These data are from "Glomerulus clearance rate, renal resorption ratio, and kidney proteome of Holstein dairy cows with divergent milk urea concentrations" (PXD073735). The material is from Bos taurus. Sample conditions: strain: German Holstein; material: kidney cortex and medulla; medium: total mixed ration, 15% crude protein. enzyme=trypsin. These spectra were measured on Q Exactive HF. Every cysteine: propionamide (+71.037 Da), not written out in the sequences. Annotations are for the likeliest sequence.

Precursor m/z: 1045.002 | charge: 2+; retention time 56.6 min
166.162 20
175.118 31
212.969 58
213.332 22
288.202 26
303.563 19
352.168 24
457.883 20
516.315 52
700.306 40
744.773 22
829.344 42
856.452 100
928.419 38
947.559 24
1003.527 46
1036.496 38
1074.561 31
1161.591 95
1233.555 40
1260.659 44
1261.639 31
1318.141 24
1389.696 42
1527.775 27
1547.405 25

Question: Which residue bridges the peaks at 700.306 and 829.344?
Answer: The step is 129.038; glutamate (E) has residue mass 129.043 and matches it.

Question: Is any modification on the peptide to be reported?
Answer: Modifications to report: none.

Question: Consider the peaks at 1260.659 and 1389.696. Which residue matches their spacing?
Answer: The distance between the peaks is 129.037, which fits the residue mass of glutamate (E), 129.043.

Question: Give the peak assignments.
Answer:
y1 +R	175.118
y2 +I	288.202
y4 +VE	516.315
y7 +PQD	856.452
y8 +F	1003.527
y9 +A	1074.561
y10 +S	1161.591
y11 +V	1260.659
y12 +E	1389.696
b6	700.306
b7 +E	829.344
b8 +V	928.419
b11 +SAF	1233.555
precursor-NH3++	1036.496

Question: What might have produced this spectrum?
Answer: FTAENHEVSAFPQDVEIR
Est. probability: 99%

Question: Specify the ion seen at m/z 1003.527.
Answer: The peak at m/z 1003.527 comes from y8, that is, the last 8 residues (FPQDVEIR), charge 1+.